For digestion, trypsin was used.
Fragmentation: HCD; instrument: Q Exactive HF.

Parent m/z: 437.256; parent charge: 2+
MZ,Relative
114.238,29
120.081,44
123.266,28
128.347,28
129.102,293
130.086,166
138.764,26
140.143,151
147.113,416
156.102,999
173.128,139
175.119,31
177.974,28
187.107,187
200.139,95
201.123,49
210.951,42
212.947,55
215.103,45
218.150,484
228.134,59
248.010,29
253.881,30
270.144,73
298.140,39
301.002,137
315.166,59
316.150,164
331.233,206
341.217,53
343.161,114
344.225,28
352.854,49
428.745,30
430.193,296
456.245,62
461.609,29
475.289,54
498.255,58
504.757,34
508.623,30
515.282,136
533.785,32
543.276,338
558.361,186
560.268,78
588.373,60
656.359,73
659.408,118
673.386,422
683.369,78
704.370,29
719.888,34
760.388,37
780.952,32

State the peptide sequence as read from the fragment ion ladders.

The precursor m/z of 437.256 at charge 2+ translates to a neutral mass of 872.497 Da.

The y series is read from the C-terminus and starts from water plus a proton (19.018):
y1 147.113: +128.095 = K
y2 218.150: +71.037 = A
y3 331.233: +113.083 = L/I
y5 558.361: +227.128 = maybe A + R, or L/I + N, or Q + V; order not shown
y6 673.386: +115.025 = D
Step from the final y ion to the whole peptide (MH+): 200.12 = maybe L/I + S, or T + V; order not shown

b series, read from the N-terminus, beginning at a proton (1.007):
b 316.150: +315.143 = residues not identified by this step
b 430.193: +114.043 = N
b 543.276: +113.083 = L/I
b 656.359: +113.083 = L/I
Gap from the last b ion to MH+ - H2O: 199.14 = maybe A + K; order not shown

Partial sequence: [gap 200.12]DNLLAK. I and L are not distinguished.

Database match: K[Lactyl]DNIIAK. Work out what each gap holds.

200.12 = K[Lactyl] (calculated 200.116)
The peptide's calculated mass is 872.497 Da.

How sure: fairly confident
Fragment ions:
  218.15 y2
  673.39 y6
  147.11 y1
  543.28 b4
  430.19 b3
  129.10 y1-18
  331.23 y3
  558.36 y5
  130.09 y1-17
  316.15 b2
  173.13 a1
  515.28 a4
  343.16 DNI internal
  200.14 y2-18
  656.36 b5
  456.25 DNII internal
  228.13 NI internal
  341.22 NII internal
  201.12 y2-17
  298.14 b2-18
  428.75 precursor-17^2+